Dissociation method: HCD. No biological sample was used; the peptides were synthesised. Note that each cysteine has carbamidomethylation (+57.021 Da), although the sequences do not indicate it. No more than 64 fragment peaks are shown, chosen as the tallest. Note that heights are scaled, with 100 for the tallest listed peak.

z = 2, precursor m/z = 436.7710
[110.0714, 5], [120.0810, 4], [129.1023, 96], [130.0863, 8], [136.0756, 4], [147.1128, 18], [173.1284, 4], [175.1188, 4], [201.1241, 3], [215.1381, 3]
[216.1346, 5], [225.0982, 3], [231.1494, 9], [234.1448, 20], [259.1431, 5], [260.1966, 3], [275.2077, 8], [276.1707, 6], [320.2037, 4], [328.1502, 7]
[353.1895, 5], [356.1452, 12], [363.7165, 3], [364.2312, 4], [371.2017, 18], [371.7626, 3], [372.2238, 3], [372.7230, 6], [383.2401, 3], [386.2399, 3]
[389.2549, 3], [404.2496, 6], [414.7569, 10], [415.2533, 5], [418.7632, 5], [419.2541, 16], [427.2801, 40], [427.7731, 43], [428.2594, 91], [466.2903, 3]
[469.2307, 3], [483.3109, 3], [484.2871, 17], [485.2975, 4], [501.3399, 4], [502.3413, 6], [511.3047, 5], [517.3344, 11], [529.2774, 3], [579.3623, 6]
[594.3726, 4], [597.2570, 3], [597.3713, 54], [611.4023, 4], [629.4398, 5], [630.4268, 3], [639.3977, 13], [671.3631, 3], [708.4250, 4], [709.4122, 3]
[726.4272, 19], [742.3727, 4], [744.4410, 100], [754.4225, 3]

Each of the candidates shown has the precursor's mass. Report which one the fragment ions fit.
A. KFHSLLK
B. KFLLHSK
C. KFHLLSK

It's B: KFLLHSK. b and y ions matched in the spectrum: 8 for A, 14 for B and 10 for C.

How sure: secure, 99%
Fragment ions:
- 110.0714: imm H
- 120.0810: imm F
- 129.1023: y1-H2O
- 130.0863: y1-NH3
- 147.1128: y1
- 216.1346: y2-H2O
- 225.0982: int HS
- 234.1448: y2
- 259.1431: b2-NH3
- 276.1707: b2
- 320.2037: b5(2+)
- 353.1895: y3-H2O
- 363.7165: b6(2+)
- 364.2312: int LLH
- 371.2017: y3
- 372.2238: b3-NH3
- 372.7230: y6(2+)
- 389.2549: b3
- 428.2594: parent-NH3(2+)
- 484.2871: y4
- 502.3413: b4
- 511.3047: int FLLH
- 579.3623: y5-H2O
- 597.3713: y5
- 611.4023: a5
- 639.3977: b5
- 708.4250: b6-H2O
- 726.4272: b6
- 744.4410: y6